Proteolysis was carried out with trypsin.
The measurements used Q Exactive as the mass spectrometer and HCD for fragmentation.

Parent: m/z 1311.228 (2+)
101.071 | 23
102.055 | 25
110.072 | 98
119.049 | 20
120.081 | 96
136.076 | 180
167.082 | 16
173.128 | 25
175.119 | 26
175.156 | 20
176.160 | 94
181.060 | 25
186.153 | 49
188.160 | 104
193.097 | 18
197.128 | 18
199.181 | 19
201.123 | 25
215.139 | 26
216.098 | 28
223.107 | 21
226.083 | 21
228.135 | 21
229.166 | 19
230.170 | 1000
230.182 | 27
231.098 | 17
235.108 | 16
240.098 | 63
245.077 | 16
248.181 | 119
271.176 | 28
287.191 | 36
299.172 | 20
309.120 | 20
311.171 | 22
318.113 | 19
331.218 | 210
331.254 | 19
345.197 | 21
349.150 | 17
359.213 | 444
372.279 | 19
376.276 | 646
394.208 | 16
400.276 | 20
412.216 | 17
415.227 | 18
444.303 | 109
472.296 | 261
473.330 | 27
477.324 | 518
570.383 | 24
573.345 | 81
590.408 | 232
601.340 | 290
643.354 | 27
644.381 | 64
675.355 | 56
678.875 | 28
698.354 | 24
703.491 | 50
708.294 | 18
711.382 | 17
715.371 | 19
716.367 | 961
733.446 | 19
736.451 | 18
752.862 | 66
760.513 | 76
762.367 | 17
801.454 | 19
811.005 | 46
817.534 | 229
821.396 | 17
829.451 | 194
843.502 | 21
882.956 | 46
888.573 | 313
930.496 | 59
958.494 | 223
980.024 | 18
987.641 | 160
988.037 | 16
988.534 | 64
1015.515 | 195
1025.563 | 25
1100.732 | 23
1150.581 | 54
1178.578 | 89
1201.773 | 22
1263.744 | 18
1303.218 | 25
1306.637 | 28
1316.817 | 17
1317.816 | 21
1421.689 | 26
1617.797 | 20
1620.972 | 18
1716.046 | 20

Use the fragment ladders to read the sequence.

In neutral form, the 2+ precursor at m/z 1311.228 has a mass of 2620.441 Da.

y series | from C-terminus | start H2O + H+ (19.018):
y1 376.276: +357.258 = K(+229.16)
y2 477.324: +101.048 = T
y3 590.408: +113.084 = L/I
y4 703.491: +113.083 = L/I
y5 760.513: +57.022 = G
y6 817.534: +57.021 = G
y7 888.573: +71.039 = A
y8 987.641: +99.068 = V
y9 1100.732: +113.091 = L/I
y10 1201.773: +101.041 = T
Gap between the last y ion and the whole peptide (MH+): 1419.68 = an open gap

We read the b series from the N-terminus, starting from a proton (1.007):
b1 359.213: +358.206 = E with the terminal +229.16
b2 472.296: +113.083 = L/I
b3 601.340: +129.044 = E
b4 716.367: +115.027 = D
b5 829.451: +113.084 = L/I
b6 958.494: +129.043 = E
b7 1015.515: +57.021 = G
b8 1178.578: +163.063 = Y
b9 1306.637: +128.059 = Q

b 1306.637 plus y 1201.773 differs from the neutral mass plus two protons by 114.05 = N

(+229.16)-ELEDLEGYQNTIVAGGLITK(+229.16) matches; calculated mass 2620.437 Da. Telling L from I takes more than these masses.

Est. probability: 0.99
Peak annotations:
imm(Q): 101.071
imm(E): 102.055
imm(Y): 136.076
TI-H2O internal: 197.128
TI internal: 215.139
NT internal: 216.098
VAG internal: 228.135
tag ion: 230.170
ED internal: 245.077
AGGL internal: 299.172
a1: 331.218
GYQ internal: 349.150
b1: 359.213
y1: 376.276
a2: 444.303
b2: 472.296
y2: 477.324
a3: 573.345
y3: 590.408
b3: 601.340
b4-H2O: 698.354
y4: 703.491
b4: 716.367
y5: 760.513
a5: 801.454
y6: 817.534
b5: 829.451
y7: 888.573
a6: 930.496
b6: 958.494
y8: 987.641
b7: 1015.515
y9: 1100.732
a8: 1150.581
b8: 1178.578
y10: 1201.773
b9: 1306.637
b12-NH3: 1617.797